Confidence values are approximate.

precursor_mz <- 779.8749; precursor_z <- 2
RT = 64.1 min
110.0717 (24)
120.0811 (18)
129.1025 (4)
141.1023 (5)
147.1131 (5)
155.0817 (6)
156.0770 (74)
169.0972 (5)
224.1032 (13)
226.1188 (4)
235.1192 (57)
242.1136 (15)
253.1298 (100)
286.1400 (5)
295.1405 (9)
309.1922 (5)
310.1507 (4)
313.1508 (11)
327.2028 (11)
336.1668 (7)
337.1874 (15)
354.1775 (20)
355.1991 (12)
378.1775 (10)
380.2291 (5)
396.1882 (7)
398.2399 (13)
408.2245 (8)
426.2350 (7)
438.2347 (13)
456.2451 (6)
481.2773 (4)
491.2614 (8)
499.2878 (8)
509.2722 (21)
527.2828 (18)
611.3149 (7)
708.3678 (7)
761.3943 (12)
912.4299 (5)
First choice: FSNQGLSTEEAFTK
Conf.: 0.60
Could also be: none of these (0.40)
Peaks accounted for: immonium F = 120.0811; y1-H2O = 129.1025; y1 = 147.1131; y8 = 912.4299

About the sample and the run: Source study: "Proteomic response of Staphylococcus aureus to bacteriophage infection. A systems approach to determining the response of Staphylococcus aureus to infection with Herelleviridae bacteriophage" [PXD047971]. This one is from Staphylococcus aureus. The sample: strain: SA191REV (sequence type 239); material: cells; medium: LB. Digest: trypsin. Acquired on Q Exactive HF.